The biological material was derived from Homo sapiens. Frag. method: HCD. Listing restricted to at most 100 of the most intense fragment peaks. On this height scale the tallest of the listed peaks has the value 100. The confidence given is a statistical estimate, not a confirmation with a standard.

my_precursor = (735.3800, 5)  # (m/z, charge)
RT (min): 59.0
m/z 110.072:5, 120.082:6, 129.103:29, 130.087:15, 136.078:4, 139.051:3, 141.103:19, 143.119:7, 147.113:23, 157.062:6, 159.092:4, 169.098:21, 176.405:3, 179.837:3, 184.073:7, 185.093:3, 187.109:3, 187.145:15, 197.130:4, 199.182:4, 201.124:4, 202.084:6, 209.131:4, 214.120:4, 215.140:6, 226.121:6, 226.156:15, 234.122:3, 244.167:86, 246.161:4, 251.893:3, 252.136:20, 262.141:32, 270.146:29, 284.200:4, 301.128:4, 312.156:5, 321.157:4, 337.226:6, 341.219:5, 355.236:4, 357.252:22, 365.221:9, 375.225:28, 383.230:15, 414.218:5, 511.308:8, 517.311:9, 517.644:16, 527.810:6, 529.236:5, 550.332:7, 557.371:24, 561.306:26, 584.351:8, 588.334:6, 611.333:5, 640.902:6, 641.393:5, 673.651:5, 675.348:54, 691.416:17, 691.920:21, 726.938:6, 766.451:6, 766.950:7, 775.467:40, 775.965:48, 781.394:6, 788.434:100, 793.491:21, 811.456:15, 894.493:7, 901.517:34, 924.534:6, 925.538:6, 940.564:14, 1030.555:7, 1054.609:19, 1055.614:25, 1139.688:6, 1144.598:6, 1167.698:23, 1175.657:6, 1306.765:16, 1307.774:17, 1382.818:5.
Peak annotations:
ion	m/z
y1-H2O+	129.103
y1-NH3+	130.087
y1+	147.113
imm W	159.092
y2+	262.141
int. IIN	341.219
y3+	375.225
int. INW	414.218
y4+	561.306
y5+	675.348
y6+	788.434
y7+	901.517
y8+	1030.555
y9+	1144.598
What it could be:
- EDEKLQGKINDEDKQKILDKC(+57.02)NEIINWLDK as its M+1 isotope	low
- EDEKLQGKIN(+0.98)DEDKQKILDKC(+57.02)NEIINWLDK	very low
- EDEKLQ(+0.98)GKINDEDKQKILDKC(+57.02)NEIINWLDK	very low
- EDEKLQGKINDEDKQ(+0.98)KILDKC(+57.02)NEIINWLDK	very low
Protein: Heat shock cognate 71 kDa protein (HSPA8, P11142)
Residues: 554-583
Taxon: Homo sapiens
Neutral mass: 3671.864 Da (M+1 peak)